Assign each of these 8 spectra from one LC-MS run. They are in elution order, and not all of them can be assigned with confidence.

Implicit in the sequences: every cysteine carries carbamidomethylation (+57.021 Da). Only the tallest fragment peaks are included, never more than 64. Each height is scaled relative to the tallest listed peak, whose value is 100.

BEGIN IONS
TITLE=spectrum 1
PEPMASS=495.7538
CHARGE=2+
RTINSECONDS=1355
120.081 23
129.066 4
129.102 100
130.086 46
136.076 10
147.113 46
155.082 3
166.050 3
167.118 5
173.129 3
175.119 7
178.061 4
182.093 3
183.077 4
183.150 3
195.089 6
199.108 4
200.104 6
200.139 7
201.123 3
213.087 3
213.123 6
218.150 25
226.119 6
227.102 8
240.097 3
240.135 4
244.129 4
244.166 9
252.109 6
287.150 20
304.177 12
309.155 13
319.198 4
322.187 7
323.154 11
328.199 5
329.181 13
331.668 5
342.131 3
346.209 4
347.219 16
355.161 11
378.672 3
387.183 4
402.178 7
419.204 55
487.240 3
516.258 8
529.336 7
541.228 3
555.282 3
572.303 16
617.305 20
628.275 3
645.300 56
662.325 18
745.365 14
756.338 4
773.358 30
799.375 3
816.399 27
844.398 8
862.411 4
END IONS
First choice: FRDPEQAK
Reliability: very high, 99%
Modified residues: none | Molecular formula: C43H67N13O14 | Backbone bonds with an ion: 6 of 7
Peak labels:
* 129.102 = y1-H2O
* 645.300 = b5
* 419.204 = b3
* 147.113 = y1
* 130.086 = y1-NH3
* 773.358 = b6
* 816.399 = a7
* 218.150 = y2
* 120.081 = imm F
* 617.305 = a5
* 287.150 = b2-NH3
* 572.303 = y5
* 745.365 = a6
* 329.181 = y3-NH3
* 304.177 = b2
* 323.154 = b5++
* 355.161 = internal-PEQ
* 844.398 = b7
* 516.258 = b4
* 227.102 = internal-PE
* 402.178 = b3-NH3
* 200.139 = y2-H2O
* 200.104 = internal-QA
* 328.199 = y3-H2O
* 346.209 = y3
* 199.108 = internal-PE-CO
* 387.183 = b6++
* 756.338 = b6-NH3
* 201.123 = y2-NH3
* 555.282 = y5-NH3
* 628.275 = b5-NH3
* 342.131 = internal-DPE
* 378.672 = b6-NH3++
* 213.087 = internal-DP
* 487.240 = precursor-NH3++

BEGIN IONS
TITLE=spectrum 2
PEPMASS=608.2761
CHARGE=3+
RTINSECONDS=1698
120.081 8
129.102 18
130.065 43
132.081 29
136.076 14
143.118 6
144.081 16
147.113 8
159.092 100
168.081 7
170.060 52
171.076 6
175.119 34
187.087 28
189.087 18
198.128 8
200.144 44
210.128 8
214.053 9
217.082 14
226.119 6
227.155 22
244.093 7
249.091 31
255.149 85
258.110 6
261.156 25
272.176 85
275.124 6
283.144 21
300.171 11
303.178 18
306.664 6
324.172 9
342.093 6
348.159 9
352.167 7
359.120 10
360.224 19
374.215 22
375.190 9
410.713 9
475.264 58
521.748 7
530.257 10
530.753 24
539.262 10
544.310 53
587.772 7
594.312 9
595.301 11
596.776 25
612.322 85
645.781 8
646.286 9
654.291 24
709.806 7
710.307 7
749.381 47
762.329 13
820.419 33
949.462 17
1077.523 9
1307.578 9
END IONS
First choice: WLSEDN[Deamidated]QEAHHTAQR
Reliability: very high, 99%
Modified residues: deamidation on N6 | Molecular formula: C76H111N25O28 | Backbone bonds with an ion: 12 of 14
Peak labels:
* 159.092 = imm W
* 272.176 = a2
* 612.322 = y5
* 475.264 = y4
* 749.381 = y6
* 175.119 = y1
* 820.419 = y7
* 596.776 = y10++
* 530.753 = y9-NH3++
* 654.291 = y11++
* 374.215 = y3
* 189.087 = internal-SE-CO
* 303.178 = y2
* 949.462 = y8
* 217.082 = internal-SE
* 762.329 = y13++
* 300.171 = b2
* 595.301 = y5-NH3
* 530.257 = y9-H2O++
* 359.120 = internal-DN[Deamidated]Q
* 539.262 = y9++
* 1307.578 = y11
* 594.312 = y5-H2O
* 1077.523 = y9
* 410.713 = y7++
* 646.286 = y11-NH3++ 13C
* 375.190 = y6++
* 645.781 = y11-NH3++
* 710.307 = y12-H2O++ 13C
* 709.806 = y12-H2O++
* 244.093 = internal-N[Deamidated]Q
* 587.772 = y10-H2O++
* 258.110 = internal-QE
* 275.124 = internal-HH
* 306.664 = y5++

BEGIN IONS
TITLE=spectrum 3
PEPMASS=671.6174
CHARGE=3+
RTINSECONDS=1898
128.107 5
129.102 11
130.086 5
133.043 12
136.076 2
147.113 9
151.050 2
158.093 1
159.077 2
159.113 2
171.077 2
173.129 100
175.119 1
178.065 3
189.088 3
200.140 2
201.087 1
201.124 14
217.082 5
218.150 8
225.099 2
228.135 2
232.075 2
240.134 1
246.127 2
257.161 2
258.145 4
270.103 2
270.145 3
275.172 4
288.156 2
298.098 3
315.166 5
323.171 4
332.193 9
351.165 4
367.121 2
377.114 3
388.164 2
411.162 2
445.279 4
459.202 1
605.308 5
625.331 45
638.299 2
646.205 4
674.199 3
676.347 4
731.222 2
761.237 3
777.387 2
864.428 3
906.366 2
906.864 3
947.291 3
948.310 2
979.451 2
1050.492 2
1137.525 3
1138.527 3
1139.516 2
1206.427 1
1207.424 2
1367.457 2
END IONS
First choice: SLSECCHSADSTACLNAK via the M+2 peak
Reliability: very high, 99%
Modified residues: only the fixed ones | Molecular formula: C77H127N25O32S3 | Backbone bonds with an ion: 13 of 17
Peak labels:
* 173.129 = a2
* 201.124 = b2
* 133.043 = imm C(cam)
* 129.102 = y1-H2O
* 332.193 = y3
* 147.113 = y1
* 218.150 = y2
* 130.086 = y1-NH3
* 315.166 = y3-NH3
* 217.082 = internal-SE
* 605.308 = y5
* 445.279 = y4
* 676.347 = y6
* 1138.527 = y11 13C
* 1137.525 = y11
* 189.088 = internal-ST
* 270.145 = b3-H2O
* 298.098 = internal-CH
* 377.114 = internal-SEC
* 864.428 = y8
* 388.164 = internal-CLN
* 979.451 = y9
* 232.075 = internal-AC
* 1050.492 = y10
* 171.077 = internal-ST-H2O
* 777.387 = y7
* 228.135 = internal-LN
* 270.103 = internal-CH-CO
* 411.162 = internal-HSAD
* 225.099 = internal-HS
* 200.140 = y2-H2O
* 288.156 = b3
* 159.077 = internal-SA
* 459.202 = internal-ACLN

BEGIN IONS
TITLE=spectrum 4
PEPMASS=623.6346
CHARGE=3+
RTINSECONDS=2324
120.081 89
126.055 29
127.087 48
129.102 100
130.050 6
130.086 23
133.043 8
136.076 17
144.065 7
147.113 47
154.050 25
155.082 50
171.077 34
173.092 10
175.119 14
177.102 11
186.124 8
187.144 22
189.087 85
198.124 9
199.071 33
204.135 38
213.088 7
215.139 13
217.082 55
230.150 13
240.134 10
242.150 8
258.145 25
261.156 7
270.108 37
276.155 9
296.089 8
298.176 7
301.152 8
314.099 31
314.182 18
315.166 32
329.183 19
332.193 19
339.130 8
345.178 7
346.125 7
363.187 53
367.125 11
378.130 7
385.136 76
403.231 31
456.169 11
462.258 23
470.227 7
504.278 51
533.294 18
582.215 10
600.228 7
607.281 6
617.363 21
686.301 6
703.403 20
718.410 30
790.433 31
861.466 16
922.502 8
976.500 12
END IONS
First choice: SEETKEN[Deamidated]QGFTLTAQGK
Reliability: moderate, 70%
Competing matches: SEETKENQ[Deamidated]GFTLTAQGK (very low, 25%)
Peak labels (best match):
* 129.102 = y1-H2O
* 120.081 = imm F
* 189.087 = a2
* 217.082 = b2
* 504.278 = y5
* 147.113 = y1
* 204.135 = y2
* 199.071 = b2-H2O
* 315.166 = y3-NH3
* 403.231 = y4
* 718.410 = y7
* 130.086 = y1-NH3
* 617.363 = y6
* 332.193 = y3
* 314.182 = y3-H2O
* 301.152 = internal-TAQ
* 186.124 = y2-H2O
* 922.502 = y9
* 346.125 = b3
* 686.301 = b6-H2O

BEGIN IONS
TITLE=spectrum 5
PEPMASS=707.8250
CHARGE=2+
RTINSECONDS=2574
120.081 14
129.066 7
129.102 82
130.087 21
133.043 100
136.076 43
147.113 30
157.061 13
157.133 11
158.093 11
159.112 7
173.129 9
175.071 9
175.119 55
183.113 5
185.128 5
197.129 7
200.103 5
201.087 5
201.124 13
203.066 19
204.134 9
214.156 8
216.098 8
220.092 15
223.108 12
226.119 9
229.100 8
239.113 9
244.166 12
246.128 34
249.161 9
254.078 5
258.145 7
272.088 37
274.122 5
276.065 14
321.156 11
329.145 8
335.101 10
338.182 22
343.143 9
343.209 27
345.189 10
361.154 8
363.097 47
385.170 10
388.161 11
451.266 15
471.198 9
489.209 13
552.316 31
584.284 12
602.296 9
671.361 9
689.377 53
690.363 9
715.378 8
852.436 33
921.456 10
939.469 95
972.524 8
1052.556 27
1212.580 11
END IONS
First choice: SDCISYHTIYR
Reliability: very high, 99%
Modified residues: only the fixed ones | Molecular formula: C61H91N17O20S | Backbone bonds with an ion: 9 of 10
Peak labels:
* 133.043 = imm C(cam)
* 939.469 = y7
* 175.119 = y1
* 689.377 = y5
* 363.097 = b3
* 136.076 = imm Y
* 246.128 = internal-CI-CO
* 852.436 = y6
* 552.316 = y4
* 1052.556 = y8
* 338.182 = y2
* 203.066 = b2
* 451.266 = y3
* 276.065 = internal-DC
* 201.124 = internal-IS
* 489.209 = internal-SYHT
* 321.156 = y2-NH3
* 388.161 = internal-SYH
* 158.093 = y1-NH3
* 1212.580 = y9
* 335.101 = a3
* 921.456 = y7-H2O
* 345.189 = y5++
* 173.129 = internal-IS-CO
* 671.361 = y5-H2O
* 239.113 = internal-HT
* 343.143 = internal-CIS-H2O
* 175.071 = a2
* 361.154 = internal-CIS
* 274.122 = internal-CI
* 183.113 = internal-IS-H2O

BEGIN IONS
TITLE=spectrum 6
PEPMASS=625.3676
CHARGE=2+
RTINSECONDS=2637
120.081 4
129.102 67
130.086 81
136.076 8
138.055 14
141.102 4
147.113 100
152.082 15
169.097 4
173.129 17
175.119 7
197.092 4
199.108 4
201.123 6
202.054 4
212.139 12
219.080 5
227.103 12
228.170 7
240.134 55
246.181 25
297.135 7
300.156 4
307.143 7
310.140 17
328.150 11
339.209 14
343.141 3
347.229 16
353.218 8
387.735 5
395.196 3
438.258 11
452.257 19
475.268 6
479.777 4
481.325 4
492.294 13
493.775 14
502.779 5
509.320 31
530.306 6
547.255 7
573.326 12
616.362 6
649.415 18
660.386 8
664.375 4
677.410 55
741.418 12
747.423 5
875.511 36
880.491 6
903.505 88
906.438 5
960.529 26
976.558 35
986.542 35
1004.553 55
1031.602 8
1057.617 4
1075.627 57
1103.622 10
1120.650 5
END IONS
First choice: [Delta:H(2)C(2)]-VNIRPAPETVK
Reliability: high, 90%
Modified residues: an acetaldehyde adduct on the N-terminus | Backbone bonds with an ion: 8 of 10
Peak labels:
* 147.113 = y1
* 903.505 = b8
* 130.086 = y1-NH3
* 129.102 = y1-H2O
* 1075.627 = a10
* 677.410 = b6
* 240.134 = b2
* 1004.553 = b9
* 875.511 = a8
* 976.558 = a9
* 986.542 = b9-H2O
* 509.320 = b4
* 246.181 = y2
* 452.257 = b8++
* 649.415 = a6
* 173.129 = internal-TV-CO
* 310.140 = internal-PET-H2O
* 347.229 = y3
* 339.209 = b6++
* 493.775 = b9-H2O++
* 492.294 = b4-NH3
* 212.139 = a2
* 227.103 = internal-PE
* 573.326 = y5
* 741.418 = y7
* 328.150 = internal-PET
* 1103.622 = b10
* 660.386 = b6-NH3
* 353.218 = b3
* 228.170 = y2-H2O
* 880.491 = y8-NH3
* 201.123 = internal-TV
* 616.362 = precursor-H2O++
* 387.735 = b7++
* 502.779 = b9++
* 199.108 = internal-PE-CO
* 481.325 = a4
* 141.102 = internal-PA-CO
* 169.097 = internal-PA
* 395.196 = internal-PAPE

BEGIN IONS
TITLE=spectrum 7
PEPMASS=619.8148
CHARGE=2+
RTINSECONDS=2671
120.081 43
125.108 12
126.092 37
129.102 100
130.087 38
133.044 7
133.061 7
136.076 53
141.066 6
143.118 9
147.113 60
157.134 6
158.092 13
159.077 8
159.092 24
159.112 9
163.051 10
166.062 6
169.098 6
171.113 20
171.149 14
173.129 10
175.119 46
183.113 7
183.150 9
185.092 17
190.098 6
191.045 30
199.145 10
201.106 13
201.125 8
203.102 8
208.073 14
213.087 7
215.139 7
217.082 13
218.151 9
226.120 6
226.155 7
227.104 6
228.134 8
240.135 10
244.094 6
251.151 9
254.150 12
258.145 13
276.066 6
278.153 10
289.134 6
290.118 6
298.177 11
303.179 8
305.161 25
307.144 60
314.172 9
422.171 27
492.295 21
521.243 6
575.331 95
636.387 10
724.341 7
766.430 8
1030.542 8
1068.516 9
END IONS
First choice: [Acetyl]-KSGSLFNNAMK
Reliability: high, 85%
Competing matches: other (very low, 15%)
Modified residues: acetylation on the N-terminus | Molecular formula: C53H87N15O17S | Backbone bonds with an ion: 5 of 10
Peak labels:
* 129.102 = y1-H2O
* 147.113 = y1
* 120.081 = imm F
* 130.087 = y1-NH3
* 171.113 = b1
* 258.145 = b2
* 278.153 = y2
* 240.135 = b2-H2O
* 1068.516 = y10
* 143.118 = a1
* 724.341 = y6

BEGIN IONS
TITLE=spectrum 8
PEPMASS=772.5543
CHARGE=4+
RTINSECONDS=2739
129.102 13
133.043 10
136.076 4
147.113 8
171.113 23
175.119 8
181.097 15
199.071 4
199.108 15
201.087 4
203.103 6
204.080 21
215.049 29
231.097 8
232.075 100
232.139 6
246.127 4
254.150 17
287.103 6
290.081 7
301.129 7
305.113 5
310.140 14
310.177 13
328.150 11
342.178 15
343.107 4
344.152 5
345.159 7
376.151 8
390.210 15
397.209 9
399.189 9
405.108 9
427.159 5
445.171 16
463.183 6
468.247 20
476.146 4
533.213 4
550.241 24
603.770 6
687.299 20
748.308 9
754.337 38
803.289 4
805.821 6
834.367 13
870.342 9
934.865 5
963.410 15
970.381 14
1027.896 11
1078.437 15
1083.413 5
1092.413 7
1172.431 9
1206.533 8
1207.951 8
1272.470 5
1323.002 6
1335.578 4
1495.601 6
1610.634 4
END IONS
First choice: ACIPTEACEDAEEDCEKDEFHCGTGR via the M+1 peak
Reliability: very high, 99%
Modified residues: only the fixed ones | Molecular formula: C121H184N36O51S4 | Backbone bonds with an ion: 23 of 25
Peak labels:
* 232.075 = b2
* 550.241 = y5
* 171.113 = internal-PT-CO
* 204.080 = a2
* 687.299 = y6
* 1078.437 = y9
* 963.410 = y8
* 181.097 = internal-PT-H2O
* 390.210 = y4
* 199.108 = internal-PT
* 970.381 = y16++
* 310.140 = internal-PTE-H2O
* 834.367 = y7
* 328.150 = internal-PTE
* 1027.896 = y17++
* 133.043 = imm C(cam)
* 870.342 = y14++
* 1172.431 = y19++
* 399.189 = internal-PTEA
* 748.308 = y12++
* 405.108 = internal-CED
* 1206.533 = y10
* 231.097 = internal-TE
* 175.119 = y1
* 1207.951 = y20++
* 1092.413 = y18++
* 345.159 = b3
* 290.081 = internal-CE
* 805.821 = y13++
* 1323.002 = y22++
* 603.770 = y10++
* 232.139 = y2
* 1495.601 = y12
* 203.103 = internal-TE-CO
* 934.865 = y15++
* 1272.470 = y21++
* 1083.413 = y18-H2O++
* 344.152 = y6++
* 476.146 = internal-ACED
* 1610.634 = y13
* 1335.578 = y11
* 201.087 = internal-EA
* 533.213 = y5-NH3

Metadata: The protein sample was treated with trypsin for digestion. Acquired on Q Exactive with HCD.